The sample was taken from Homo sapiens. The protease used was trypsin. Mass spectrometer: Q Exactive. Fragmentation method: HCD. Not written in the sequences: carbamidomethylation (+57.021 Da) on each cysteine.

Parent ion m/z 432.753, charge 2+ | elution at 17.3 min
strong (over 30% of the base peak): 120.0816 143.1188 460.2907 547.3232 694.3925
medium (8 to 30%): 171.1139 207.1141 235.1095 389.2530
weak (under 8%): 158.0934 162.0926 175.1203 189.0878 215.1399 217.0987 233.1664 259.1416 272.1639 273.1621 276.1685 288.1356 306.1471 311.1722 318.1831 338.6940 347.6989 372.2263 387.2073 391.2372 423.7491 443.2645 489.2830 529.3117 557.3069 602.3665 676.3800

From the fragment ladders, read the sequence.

The 2+ precursor at m/z 432.753 corresponds to a neutral mass of 863.491 Da.

Series: y; read from: C-terminus; start: water plus a proton (19.018):
y1 175.1203: +156.1025 = R
y2 276.1685: +101.0482 = T
y3 389.2530: +113.0845 = L/I
y4 460.2907: +71.0377 = A
y5 547.3232: +87.0325 = S
y6 694.3925: +147.0693 = F
Subtracting the last y ion from MH+: 170.11 = a gap that may be A + V, or G + L/I (this step gives no order)

b ladder, starting at 1.007 for a proton, read from the N-terminus:
b2 171.1139: +170.1066 = a gap that may be A + V, or G + L/I (this step gives no order)
b3 318.1831: +147.0692 = F

Reading, N- to C-terminus: (170.1066 Da)FSALTR (unresolved stretches are given as masses). I and L are not distinguished.

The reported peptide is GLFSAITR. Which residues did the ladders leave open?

The gap of 170.1066 is GL, calculated 170.106.
The peptide's calculated mass is 863.487 Da.

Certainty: 99%
Ions assigned: immonium F at 120.0816 | a2 at 143.1188 | y1-NH3 at 158.0934 | b2 at 171.1139 | y1 at 175.1203 | int FS-CO at 207.1141 | int IT at 215.1399 | int FS-H2O at 217.0987 | int FS at 235.1095 | y2-NH3 at 259.1416 | int SAI at 272.1639 | y2 at 276.1685 | int FSA-H2O at 288.1356 | int FSA at 306.1471 | b3 at 318.1831 | y6-H2O++ at 338.6940 | y6++ at 347.6989 | y3-NH3 at 372.2263 | b4-H2O at 387.2073 | y3 at 389.2530 | p-H2O++ at 423.7491 | y4-NH3 at 443.2645 | y4 at 460.2907 | y5-H2O at 529.3117 | y5 at 547.3232 | y6-H2O at 676.3800 | y6 at 694.3925